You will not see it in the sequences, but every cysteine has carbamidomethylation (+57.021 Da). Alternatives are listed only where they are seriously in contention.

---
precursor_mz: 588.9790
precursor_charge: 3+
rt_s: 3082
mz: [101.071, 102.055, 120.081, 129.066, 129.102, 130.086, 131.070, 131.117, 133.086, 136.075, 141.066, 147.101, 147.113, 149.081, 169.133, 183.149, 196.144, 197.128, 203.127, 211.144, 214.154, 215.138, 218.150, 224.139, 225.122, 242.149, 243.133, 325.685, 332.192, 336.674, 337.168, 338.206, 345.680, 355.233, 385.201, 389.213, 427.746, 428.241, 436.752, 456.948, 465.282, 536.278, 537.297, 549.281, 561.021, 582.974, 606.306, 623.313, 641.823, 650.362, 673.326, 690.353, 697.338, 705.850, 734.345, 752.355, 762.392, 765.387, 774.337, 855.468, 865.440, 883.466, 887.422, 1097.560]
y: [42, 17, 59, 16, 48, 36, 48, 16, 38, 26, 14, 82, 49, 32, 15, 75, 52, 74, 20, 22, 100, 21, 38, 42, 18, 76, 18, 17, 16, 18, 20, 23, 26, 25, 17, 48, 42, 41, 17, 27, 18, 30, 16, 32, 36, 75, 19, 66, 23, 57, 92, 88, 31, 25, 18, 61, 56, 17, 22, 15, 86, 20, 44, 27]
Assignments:
ion	m/z
y1	147.113
y2	218.150
y3	332.192
y4	389.213
y5	536.278
y6	623.313
y7	774.337
y8	887.422
y10	1097.560
y10++	549.281
y11++	606.306
y12++	641.823
y13++	705.850
y14++	762.392
b2	242.149
b3	355.233
y1-H2O	129.102
y1-NH3	130.086
y13-NH3++	697.338
b2-H2O	224.139
b2-NH3	225.122
b3-NH3	338.206
b4-H2O	465.282
b5-NH3	537.297
b6-H2O	650.362
a1	101.071
a2	214.154
precursor-H2O+++	582.974
int PI-CO	183.149
int PI	211.144
imm. F	120.081
Candidate: QLLQANPILESFGNAK and a sodium ion in place of a proton (+21.982 Da), position not fixed by the fragments (fairly confident)
Protein's organism: Homo sapiens

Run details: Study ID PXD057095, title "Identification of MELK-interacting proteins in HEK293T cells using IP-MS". Origin (species): Homo sapiens. Sample conditions: strain: HEK293T; material: cell lysate; extract: anti-FLAG immunoprecipitate, 3×FLAG peptide eluate; time: 48 h after transfection. Protein digestion was performed with trypsin. Instrument = Q Exactive HF; fragmentation = HCD.